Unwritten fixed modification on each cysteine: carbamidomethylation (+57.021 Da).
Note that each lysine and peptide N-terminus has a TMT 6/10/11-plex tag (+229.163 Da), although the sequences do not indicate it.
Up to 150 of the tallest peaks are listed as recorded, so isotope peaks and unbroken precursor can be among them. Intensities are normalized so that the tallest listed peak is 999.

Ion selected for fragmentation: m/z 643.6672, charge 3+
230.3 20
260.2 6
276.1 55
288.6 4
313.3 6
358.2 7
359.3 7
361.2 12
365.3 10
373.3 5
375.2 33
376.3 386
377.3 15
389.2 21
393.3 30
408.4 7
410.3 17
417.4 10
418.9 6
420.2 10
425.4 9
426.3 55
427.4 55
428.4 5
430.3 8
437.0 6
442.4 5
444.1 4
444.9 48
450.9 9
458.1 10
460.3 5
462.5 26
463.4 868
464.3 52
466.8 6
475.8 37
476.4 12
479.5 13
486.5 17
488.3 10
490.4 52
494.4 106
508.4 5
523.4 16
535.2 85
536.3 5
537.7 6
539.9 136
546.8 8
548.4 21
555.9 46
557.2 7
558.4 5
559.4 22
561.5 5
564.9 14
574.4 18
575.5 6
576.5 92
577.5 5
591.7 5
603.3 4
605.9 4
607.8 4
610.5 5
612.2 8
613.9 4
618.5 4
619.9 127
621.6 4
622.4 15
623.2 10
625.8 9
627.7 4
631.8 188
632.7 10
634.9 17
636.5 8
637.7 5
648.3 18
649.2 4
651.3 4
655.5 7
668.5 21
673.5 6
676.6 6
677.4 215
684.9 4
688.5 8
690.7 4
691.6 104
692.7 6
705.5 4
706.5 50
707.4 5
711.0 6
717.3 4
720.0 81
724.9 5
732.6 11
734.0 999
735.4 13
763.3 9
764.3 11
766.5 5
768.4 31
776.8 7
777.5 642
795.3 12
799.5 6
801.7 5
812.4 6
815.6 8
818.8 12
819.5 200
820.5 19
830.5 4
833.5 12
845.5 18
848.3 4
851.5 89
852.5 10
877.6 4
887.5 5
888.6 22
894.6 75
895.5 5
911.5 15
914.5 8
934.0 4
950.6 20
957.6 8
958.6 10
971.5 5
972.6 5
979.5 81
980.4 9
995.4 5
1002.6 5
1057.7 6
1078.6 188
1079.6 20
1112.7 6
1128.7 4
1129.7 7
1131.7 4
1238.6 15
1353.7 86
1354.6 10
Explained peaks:
376.3,y1 +K
463.4,y2 +S
576.5,y3 +I
691.6,y4 +D
851.5,y5 +C
426.3,y5(2+)
475.8,y6(2+) +V
555.9,y7(2+) +C
559.4,b3 +EAE
706.5,b4 +F
819.5,b5 +I
979.5,b6 +C
490.4,b6(2+)
1078.6,b7 +V
539.9,b7(2+)
619.9,b8(2+) +C
1353.7,b9 +D
734.0,b10(2+) +I
777.5,b11(2+) +S
668.5,b9-H2O(2+)
768.4,b11-H2O(2+)
377.3,y1 13C
464.3,y2 13C
577.5,y3 13C
692.7,y4 13C
707.4,b4 13C
820.5,b5 13C
852.5,y5 13C
980.4,b6 13C
1079.6,b7 13C
1354.6,b9 13C
First choice: EAEFICVCDISK - 99%
Mods: only the fixed ones | Molecular formula: C78[13C]8H139N17[15N]2O26S2 | Theoretical neutral mass: 1927.9789 Da | Intensity explained: 70% | Cleavages seen: 9 of 11 | Taxon: Homo sapiens | Stretches of unproven order: E1-E3

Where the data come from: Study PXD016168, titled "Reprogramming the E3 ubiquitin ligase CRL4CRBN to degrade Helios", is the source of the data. In terms of species, the sample is from Homo sapiens. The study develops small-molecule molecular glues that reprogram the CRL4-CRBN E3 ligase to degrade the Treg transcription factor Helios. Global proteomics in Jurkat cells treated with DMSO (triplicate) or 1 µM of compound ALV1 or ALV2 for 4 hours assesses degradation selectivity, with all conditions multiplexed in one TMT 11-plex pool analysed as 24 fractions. Recorded for this sample: run type: fraction series; strain: Jurkat; material: cells; health: T-cell acute lymphoblastic leukemia cell line; time: 4 hours; tmt channels: vehicle (DMSO) x3, ALV1 1 µM, ALV2 1 µM; fraction: 11. The proteins underwent trypsin digestion. Measured on Orbitrap Fusion Lumos (CID). Fragment tolerance: 0.5 m/z.